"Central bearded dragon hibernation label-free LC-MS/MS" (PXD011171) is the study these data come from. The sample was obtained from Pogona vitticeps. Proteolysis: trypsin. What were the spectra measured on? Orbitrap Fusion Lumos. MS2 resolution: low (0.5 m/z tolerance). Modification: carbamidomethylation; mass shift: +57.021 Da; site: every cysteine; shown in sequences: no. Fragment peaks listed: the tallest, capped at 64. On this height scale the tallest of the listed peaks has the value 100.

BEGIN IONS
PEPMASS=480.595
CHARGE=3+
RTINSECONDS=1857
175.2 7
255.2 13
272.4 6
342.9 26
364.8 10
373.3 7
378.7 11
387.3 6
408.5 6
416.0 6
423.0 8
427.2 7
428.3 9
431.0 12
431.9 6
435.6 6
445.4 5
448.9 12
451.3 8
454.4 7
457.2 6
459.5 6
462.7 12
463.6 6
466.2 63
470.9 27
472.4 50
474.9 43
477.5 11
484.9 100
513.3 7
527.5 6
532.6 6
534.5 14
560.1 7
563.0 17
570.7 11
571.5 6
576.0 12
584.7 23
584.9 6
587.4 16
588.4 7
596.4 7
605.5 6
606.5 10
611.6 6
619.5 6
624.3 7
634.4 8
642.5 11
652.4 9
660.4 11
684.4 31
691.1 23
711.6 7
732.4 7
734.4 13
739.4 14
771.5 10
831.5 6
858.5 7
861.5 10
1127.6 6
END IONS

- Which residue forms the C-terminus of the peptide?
  Residue: arginine (R).

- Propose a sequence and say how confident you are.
  RRPATSSPDVTPR - 99%

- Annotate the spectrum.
  y1 (175.2); y2-NH3 (255.2); y2 (272.4); y6++ (342.9); y3 (373.3); b7++ (378.7); b8++ (427.2); y4-H2O (454.4); y4 (472.4); parent-H2O+++ (474.9); b9++ (484.9); b10++ (534.5); b11-H2O++ (576.0); b11++ (584.7); y5 (587.4); y5 13C (588.4); y12++ (642.5); y6 (684.4); y7 (771.5); y8 (858.5); y11 (1127.6)